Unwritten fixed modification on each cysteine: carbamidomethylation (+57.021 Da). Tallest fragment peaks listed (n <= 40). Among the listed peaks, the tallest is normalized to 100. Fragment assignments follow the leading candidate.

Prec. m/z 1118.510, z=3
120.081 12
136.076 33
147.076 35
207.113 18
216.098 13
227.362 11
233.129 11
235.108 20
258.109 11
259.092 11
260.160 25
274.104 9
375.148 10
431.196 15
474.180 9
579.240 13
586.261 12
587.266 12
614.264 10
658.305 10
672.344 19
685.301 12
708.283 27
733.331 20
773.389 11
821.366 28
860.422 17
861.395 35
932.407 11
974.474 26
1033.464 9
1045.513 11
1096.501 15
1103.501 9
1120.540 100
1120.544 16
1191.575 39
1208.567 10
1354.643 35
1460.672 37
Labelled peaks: y10 (1191.575), y1 (147.076), y11 (1354.643), imm Y (136.076), b7 (821.366), b6 (708.283), y2 (260.160), b2 (235.108), int(PYSTHF) (733.331), y5 (672.344), a2 (207.113), y7 (860.422), y9 (1120.544), int(SQ) (216.098), b5 (579.240), imm F (120.081), int(PYSTH) (586.261), int(QE) (258.109), y6 (773.389), int(EE) (259.092), int(TGDT) (375.148), int(SQEE) (474.180), y9-NH3 (1103.501), int(TGD) (274.104)
Shortlist:
1. AYSQEEITQGFEETGDTLYAPYSTHFQLQ 0.90
Modified residues: none | Explained intensity: 57% | Backbone bonds with an ion: 12 of 28 | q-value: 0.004 | Organism: Homo sapiens | Observed mass: 3352.508 Da | Order taken from the database: A1-Y2, S3-E5, T8-L18, P21-Y22, H25-Q27

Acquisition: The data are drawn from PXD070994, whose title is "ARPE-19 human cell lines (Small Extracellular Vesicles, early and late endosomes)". In terms of species, the sample is from Homo sapiens. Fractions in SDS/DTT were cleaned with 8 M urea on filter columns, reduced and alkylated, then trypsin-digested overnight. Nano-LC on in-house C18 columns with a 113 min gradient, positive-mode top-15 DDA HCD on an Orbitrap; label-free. Experimental condition: strain: ARPE-19; material: small extracellular vesicles. For digestion, trypsin was used. Tandem mass spectra were obtained on Q Exactive HF.